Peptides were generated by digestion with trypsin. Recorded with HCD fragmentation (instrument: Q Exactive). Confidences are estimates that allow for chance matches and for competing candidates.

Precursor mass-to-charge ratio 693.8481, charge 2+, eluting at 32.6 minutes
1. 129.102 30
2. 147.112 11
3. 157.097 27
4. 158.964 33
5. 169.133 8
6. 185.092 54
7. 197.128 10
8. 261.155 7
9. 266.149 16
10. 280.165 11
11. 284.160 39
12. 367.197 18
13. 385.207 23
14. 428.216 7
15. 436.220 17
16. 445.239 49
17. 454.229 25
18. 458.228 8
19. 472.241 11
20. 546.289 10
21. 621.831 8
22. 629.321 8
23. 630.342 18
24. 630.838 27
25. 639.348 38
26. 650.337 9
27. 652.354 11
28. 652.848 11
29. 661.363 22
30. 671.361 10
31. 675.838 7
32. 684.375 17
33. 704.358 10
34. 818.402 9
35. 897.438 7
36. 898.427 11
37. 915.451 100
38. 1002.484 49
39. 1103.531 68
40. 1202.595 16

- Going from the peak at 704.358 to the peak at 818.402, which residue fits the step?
  A residue mass of 114.043, that of asparagine (N), matches the observed gap of 114.044.

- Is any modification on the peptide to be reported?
  No, none.

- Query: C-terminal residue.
  That is lysine (K).

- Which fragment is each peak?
  915.451 y9
1103.531 y11
185.092 b2
445.239 y4
1002.484 y10
284.160 b3
129.102 y1-H2O
157.097 a2
454.229 b5-H2O
385.207 b4
367.197 b4-H2O
266.149 b3-H2O
1202.595 y12
147.112 y1
898.427 y9-NH3
472.241 b5
704.358 y7
546.289 y5
197.128 PV internal
650.337 y13++
818.402 y8
169.133 PV-CO internal
629.321 y6-H2O
458.228 y9++
261.155 y2
897.438 y9-H2O
428.216 y4-NH3

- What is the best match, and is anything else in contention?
  SPVTSPNGTTPSNK
Estimated confidence: 99%